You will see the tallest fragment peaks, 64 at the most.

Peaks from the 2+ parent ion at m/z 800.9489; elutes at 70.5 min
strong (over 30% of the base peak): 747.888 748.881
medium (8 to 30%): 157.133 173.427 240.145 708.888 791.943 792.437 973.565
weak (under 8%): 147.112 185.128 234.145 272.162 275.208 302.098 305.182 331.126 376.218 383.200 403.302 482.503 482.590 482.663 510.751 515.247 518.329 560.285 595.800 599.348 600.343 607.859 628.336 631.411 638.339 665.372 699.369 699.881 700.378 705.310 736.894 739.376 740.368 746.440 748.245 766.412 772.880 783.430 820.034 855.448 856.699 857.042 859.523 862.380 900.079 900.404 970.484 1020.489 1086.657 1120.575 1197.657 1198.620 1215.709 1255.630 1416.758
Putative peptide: AISDQLNLDIDKKK, firm
Elemental formula: C69H121N19O24
Calculated mass: 1599.8832 Da
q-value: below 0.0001
Species: Enterocloster citroniae
Neutral mass: 1599.883 Da
Stretches of unproven order: A1-I2
Peak labels: 147.112 (y1), 157.133 (a2), 185.128 (b2), 272.162 (b3), 275.208 (y2), 331.126 (int SDQ), 403.302 (y3), 515.247 (b5), 518.329 (y4), 599.348 (y10-NH3^2), 607.859 (y10^2), 628.336 (b6), 631.411 (y5), 665.372 (y11^2), 699.881 (y12-H2O^2), 700.378 (y12-NH3^2), 708.888 (y12^2), 746.440 (y6), 791.943 (parent-H2O^2), 792.437 (parent-NH3^2), 855.448 (b8), 859.523 (y7), 970.484 (b9), 973.565 (y8), 1086.657 (y9), 1416.758 (y12)

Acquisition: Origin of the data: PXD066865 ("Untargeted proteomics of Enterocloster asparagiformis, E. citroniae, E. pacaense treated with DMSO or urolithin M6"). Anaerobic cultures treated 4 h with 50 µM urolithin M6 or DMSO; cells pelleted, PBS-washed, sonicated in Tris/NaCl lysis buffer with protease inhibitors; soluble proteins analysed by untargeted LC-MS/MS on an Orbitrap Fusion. The sample: material: cell lysate; treatment: vehicle (DMSO); time: 4 h. The sample was digested using trypsin. Run on Orbitrap Fusion.